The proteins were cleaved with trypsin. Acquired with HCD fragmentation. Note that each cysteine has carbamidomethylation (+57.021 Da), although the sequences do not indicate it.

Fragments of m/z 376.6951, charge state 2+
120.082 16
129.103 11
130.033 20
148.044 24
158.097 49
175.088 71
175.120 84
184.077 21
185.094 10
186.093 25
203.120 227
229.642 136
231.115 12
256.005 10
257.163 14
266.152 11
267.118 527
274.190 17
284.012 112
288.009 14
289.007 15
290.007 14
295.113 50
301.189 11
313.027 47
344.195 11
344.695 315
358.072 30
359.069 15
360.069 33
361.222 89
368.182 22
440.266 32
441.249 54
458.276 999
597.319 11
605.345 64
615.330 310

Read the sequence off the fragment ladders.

The precursor, m/z 376.6951 with charge state 2+, has neutral mass 751.376 Da.

We read the y series from the C-terminus, starting from water plus a proton (19.018):
y1 175.120: +156.102 = R
y2 274.190: +99.070 = V
y3 361.222: +87.032 = S
y4 458.276: +97.054 = P
y5 605.345: +147.069 = F
Subtracting the last y ion from MH+: 147.04 = M(+15.99)

So the match is M(ox)FPSVR, and its mass works out to 751.369 Da.

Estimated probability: 0.99
Peak assignments:
| m/z | ion |
|---|---|
| 175.12 | y1 |
| 274.19 | y2 |
| 361.22 | y3 |
| 458.28 | y4 |
| 229.64 | y4^2 |
| 605.35 | y5 |
| 295.11 | b2 |
| 257.16 | y2-17 |
| 344.20 | y3-17 |
| 440.27 | y4-18 |
| 441.25 | y4-17 |
| 231.12 | b2-64 |
| 267.12 | a2 |
| 344.70 | p-64^2 |
| 368.18 | p-17^2 |
| 185.09 | int. PS |
| 120.08 | immonium F |